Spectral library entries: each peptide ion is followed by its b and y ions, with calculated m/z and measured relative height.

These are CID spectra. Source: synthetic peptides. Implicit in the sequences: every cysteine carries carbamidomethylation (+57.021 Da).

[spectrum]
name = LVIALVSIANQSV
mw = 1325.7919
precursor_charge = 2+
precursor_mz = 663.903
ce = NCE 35
718.373	100 = y7
609.433	94 = b6
817.441	28 = y8
631.341	26 = y6
510.365	24 = b5
518.257	21 = y5
880.587	20 = b9
447.220	15 = y4
696.465	14 = b7
809.549	13 = b8
1001.563	13 = y10
397.281	8 = b4
1122.688	7 = b11
930.525	6 = y9
326.244	4 = b3
994.630	3 = b10
1209.720	3 = b12
213.160	2 = b2
333.177	2 = y3
205.118	1 = y2

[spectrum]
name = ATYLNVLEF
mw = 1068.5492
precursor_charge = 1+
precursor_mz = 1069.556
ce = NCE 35
904.477	100 = b8
662.351	30 = b6
775.435	28 = b7
897.472	5 = y7
563.282	4 = b5
621.324	4 = y5
734.408	4 = y6
449.239	2 = b4

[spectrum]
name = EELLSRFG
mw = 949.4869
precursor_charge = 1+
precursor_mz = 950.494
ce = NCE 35
692.409	100 = y6
821.452	69 = y7
728.394	40 = b6
875.462	14 = b7
372.177	3 = b3
379.209	3 = y3
466.241	3 = y4
579.325	3 = y5
485.261	2 = b4
572.293	2 = b5

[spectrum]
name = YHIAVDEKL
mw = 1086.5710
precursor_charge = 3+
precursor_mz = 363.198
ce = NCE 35
504.266	100 = y4
485.251	55 = b4
252.637	31 = y4++
292.663	31 = b5++
350.177	24 = b6++
389.239	22 = y3
302.171	17 = y5++
584.319	17 = b5
478.745	10 = b8++
243.129	6 = b4++
132.102	5 = y1
414.214	5 = b3
603.335	5 = y5
260.197	3 = y2
414.698	2 = b7++
301.130	1 = b2
337.690	1 = y6++

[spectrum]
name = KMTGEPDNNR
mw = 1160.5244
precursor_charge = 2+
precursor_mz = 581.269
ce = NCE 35
902.396	100 = y8
615.284	92 = y5
1033.437	64 = y9
403.205	55 = y3
759.334	46 = b7
547.254	41 = b5
801.349	34 = y7
517.222	27 = y9++
987.420	19 = b9
260.143	14 = b2
175.119	9 = y1
361.190	8 = b3
744.327	8 = y6
418.212	6 = b4
451.702	6 = y8++
873.377	5 = b8
289.162	4 = y2
494.214	4 = b9++
644.307	4 = b6
308.146	2 = y5++
401.178	2 = y7++
518.232	2 = y4

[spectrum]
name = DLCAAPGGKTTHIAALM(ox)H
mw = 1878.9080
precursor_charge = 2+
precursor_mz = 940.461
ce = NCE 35
1349.699	100 = y13
909.461	97 = y8
826.406	90 = y16++
862.927	70 = b17++
675.353	66 = y13++
882.948	57 = y17++
531.223	32 = b5
1195.625	27 = y11
1322.652	26 = b13
710.872	25 = y14++
1577.810	23 = b16
789.409	21 = b16++
1393.689	20 = b14
1464.726	17 = b15
558.270	16 = y5
487.233	15 = y4
732.867	14 = b15++
460.186	13 = b4
808.413	13 = y7
1010.509	13 = y9
746.390	12 = y15++
389.149	11 = b3
303.112	10 = y2
416.196	9 = y3
671.354	9 = y6
1209.568	8 = b12
1252.647	8 = y12
1420.737	7 = y14
486.234	5 = b10++
971.461	5 = b10
1138.604	5 = y10
598.316	4 = y11++
697.348	4 = b14++
870.414	4 = b9
1072.509	4 = b11
1724.846	4 = b17
605.288	3 = b12++
626.827	3 = y12++
742.319	3 = b8
1491.774	3 = y15
569.805	2 = y10++
628.276	2 = b6
661.830	2 = b13++
685.297	2 = b7
536.758	1 = b11++

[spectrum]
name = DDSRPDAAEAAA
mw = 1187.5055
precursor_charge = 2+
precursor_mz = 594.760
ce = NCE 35
550.236	100 = b11++
514.718	23 = b10++
1028.428	6 = b10
957.391	4 = b9
828.348	2 = b8
958.459	2 = y10
474.194	1 = b4
479.199	1 = b9++
715.326	1 = y8
757.311	1 = b7

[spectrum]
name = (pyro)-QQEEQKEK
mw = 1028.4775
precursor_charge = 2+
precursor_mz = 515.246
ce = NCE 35
498.183	100 = b4
532.309	47 = y4
240.098	37 = b2
661.352	34 = y5
369.140	31 = b3
883.379	28 = b7
404.250	23 = y3
790.394	11 = y6
276.155	10 = y2
395.701	9 = y6++
459.730	9 = y7++
626.242	7 = b5
442.193	3 = b7++
754.337	3 = b6
331.179	2 = y5++